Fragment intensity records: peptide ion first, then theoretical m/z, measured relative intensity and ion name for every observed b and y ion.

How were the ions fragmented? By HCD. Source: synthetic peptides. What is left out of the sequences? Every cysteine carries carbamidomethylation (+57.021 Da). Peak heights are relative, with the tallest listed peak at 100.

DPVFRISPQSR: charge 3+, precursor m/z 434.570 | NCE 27
175.119 1 y1
213.087 8 b2
244.135 10 y4++
262.151 2 y2
287.651 1 y5++
308.166 2 b5++
312.155 3 b3
364.708 1 b6++
390.210 4 y3
408.224 1 b7++
422.243 6 y7++
487.262 22 y4
495.778 76 y8++
545.312 100 y9++
574.294 5 y5
593.838 12 y10++
615.325 2 b5
687.378 3 y6
728.409 1 b6
815.441 1 b7

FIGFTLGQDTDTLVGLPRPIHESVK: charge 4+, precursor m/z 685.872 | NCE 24
147.113 1 y1
261.160 18 b2
318.181 6 b3
444.598 4 y12+++
465.250 6 b4
482.293 2 y13+++
515.975 2 y14+++
531.806 12 y9++
566.297 9 b5
588.000 1 y16+++
588.348 9 y10++
616.859 94 y11++
666.393 100 y12++
669.029 3 y18+++
679.381 12 b6
688.036 4 y19+++
722.935 31 y13++
725.730 5 y20+++
736.403 3 b7
759.413 7 y21+++
760.411 2 b21+++
773.459 32 y14++
808.436 2 y22+++
809.452 2 y7
827.443 6 y23+++
830.973 38 y15++
864.461 4 b8
865.459 4 b24+++
881.497 20 y16++
939.010 32 y17++
979.488 6 b9
1003.039 5 y18++
1031.550 14 y19++
1080.536 2 b10
1088.092 2 y20++
1195.563 5 b11
1296.611 8 b12
1409.695 3 b13

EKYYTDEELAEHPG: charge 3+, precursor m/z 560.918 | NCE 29
173.092 18 y2
211.108 4 b3++
255.619 5 y5++
258.145 4 b2
310.151 16 y3
312.161 12 y6++
421.208 7 b3
439.194 23 y4
510.231 100 y5
584.271 4 b4
623.315 40 y6
752.357 10 y7
800.346 6 b6
881.400 2 y8
929.389 4 b7
1058.431 10 b8

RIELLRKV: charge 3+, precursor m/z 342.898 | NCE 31
118.086 7 y1
246.181 13 y2
258.187 3 y4++
270.192 74 b2
314.729 4 y5++
391.256 15 b6++
399.235 100 b3
402.282 33 y3
455.303 20 b7++
512.319 25 b4
515.366 64 y4
625.403 10 b5
628.450 17 y5
757.493 5 y6

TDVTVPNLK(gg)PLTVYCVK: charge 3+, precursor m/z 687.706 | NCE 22
217.082 15 b2
316.150 9 b3
417.198 8 b4
490.268 21 y8++
516.266 10 b5
541.796 4 b9++
569.275 3 y4
611.337 5 y9++
667.879 2 y10++
668.344 3 y5
769.391 7 y6
773.427 100 y12++
822.961 13 y13++
840.446 2 b8
873.485 22 y14++
882.475 3 y7
923.019 17 y15++
979.528 36 y8
980.532 16 y16++
1082.584 6 b9
1221.666 1 y9

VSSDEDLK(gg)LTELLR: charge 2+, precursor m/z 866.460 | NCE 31
175.119 27 y1
187.108 14 b2
288.203 15 y2
389.167 11 b4
401.287 20 y3
493.803 6 y7++
518.209 6 b5
530.330 20 y4
607.859 6 y9++
631.377 64 y5
633.236 17 b6
672.380 7 y10++
729.894 10 y11++
744.461 100 y6
746.320 9 b7
773.410 25 y12++
816.926 28 y13++
986.599 78 y7
988.458 14 b8
1099.683 44 y8
1101.542 9 b9
1214.710 40 y9
1343.753 18 y10
1458.780 12 y11
1545.812 12 y12

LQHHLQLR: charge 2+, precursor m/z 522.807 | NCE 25
175.119 4 y1
242.150 14 b2
288.203 3 y2
333.706 6 y5++
379.209 19 b3
402.235 100 y6++
416.262 7 y3
466.265 10 y7++
516.268 6 b4
529.346 15 y4
629.352 3 b5
666.405 30 y5
757.410 3 b6
803.464 37 y6
870.494 3 b7

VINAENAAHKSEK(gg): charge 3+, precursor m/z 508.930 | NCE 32
213.160 22 b2
261.156 20 y1
327.203 6 b3
390.198 3 y2
442.733 2 y7++
477.230 6 y3
499.754 10 y8++
564.276 14 y9++
599.794 35 y10++
605.325 17 y4
656.816 100 y11++
713.358 26 y12++
742.384 26 y5
813.421 16 y6
884.458 14 y7
998.501 16 y8
1127.544 8 y9
1198.581 3 y10

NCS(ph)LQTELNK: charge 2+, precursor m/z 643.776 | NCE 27
147.113 24 y1
261.156 53 y2
275.081 63 b2
374.240 36 y3
442.079 12 b3
503.282 30 y4
586.755 35 y9++
604.330 100 y5
683.222 15 b5
732.389 70 y6
845.473 60 y7
1012.471 68 y8

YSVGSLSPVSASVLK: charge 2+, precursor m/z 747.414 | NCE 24
147.113 5 y1
251.103 28 b2
260.197 8 y2
350.171 5 b3
359.265 3 y3
400.747 2 y8++
407.193 11 b4
446.297 7 y4
494.225 8 b5
517.334 4 y5
572.832 3 y12++
604.366 10 y6
607.309 11 b6
622.366 39 y13++
665.882 7 y14++
694.341 10 b7
703.435 2 y7
800.488 97 y8
887.520 100 y9
890.462 2 b9
1000.604 33 y10
1087.636 22 y11
1144.657 60 y12
1243.726 9 y13
1330.758 3 y14